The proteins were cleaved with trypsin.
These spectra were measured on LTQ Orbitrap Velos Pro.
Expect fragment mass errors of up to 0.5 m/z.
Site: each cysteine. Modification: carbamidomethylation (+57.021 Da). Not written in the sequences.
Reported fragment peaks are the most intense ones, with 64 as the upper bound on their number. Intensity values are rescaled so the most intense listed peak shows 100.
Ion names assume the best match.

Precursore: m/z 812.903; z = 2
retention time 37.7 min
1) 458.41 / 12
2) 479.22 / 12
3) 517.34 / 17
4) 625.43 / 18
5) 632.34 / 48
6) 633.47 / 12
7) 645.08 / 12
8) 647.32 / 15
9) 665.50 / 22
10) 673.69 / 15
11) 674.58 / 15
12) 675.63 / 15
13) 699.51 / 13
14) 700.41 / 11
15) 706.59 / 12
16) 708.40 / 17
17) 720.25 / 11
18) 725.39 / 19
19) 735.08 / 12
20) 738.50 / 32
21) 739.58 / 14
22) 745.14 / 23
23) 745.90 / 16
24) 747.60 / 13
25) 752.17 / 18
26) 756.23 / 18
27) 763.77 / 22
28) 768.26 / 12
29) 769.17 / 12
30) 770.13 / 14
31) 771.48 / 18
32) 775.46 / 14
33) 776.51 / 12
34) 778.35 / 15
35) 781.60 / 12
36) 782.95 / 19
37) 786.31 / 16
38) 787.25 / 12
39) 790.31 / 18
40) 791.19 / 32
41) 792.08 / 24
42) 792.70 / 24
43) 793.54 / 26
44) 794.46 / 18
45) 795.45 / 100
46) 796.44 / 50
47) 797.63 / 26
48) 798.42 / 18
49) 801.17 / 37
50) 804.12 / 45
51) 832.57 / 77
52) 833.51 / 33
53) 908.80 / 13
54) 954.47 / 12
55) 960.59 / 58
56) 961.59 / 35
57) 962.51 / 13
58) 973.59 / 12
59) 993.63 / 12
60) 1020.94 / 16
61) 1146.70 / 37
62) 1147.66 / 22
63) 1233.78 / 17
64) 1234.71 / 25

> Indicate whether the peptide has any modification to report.
Negative.

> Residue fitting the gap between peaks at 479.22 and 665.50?
Delta = 186.28; match: tryptophan (W) (residue mass 186.08).

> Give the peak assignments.
479.22 = b4 | 517.34 = y5 | 632.34 = y6 | 633.47 = y6 iso1 | 647.32 = b5-H2O | 665.50 = b5 | 775.46 = b6-H2O | 793.54 = b6 | 804.12 = p-H2O^2+ | 832.57 = y8 | 833.51 = y8 iso1 | 960.59 = y9 | 961.59 = y9 iso1 | 993.63 = b8 | 1146.70 = y10 | 1147.66 = y10 iso1 | 1233.78 = y11

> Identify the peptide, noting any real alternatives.
YDLSWQSLDSALAR (0.99)

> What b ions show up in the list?
b4, b5, b6 and b8.

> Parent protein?
8-oxo-dGTP diphosphatase (mutX, A0A045K2R1), residues 36 to 49 (shared; other genes: 1).

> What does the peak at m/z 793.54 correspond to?
At m/z 793.54 the ion is b6, which denotes the first 6 residues (YDLSWQ), charge 1+.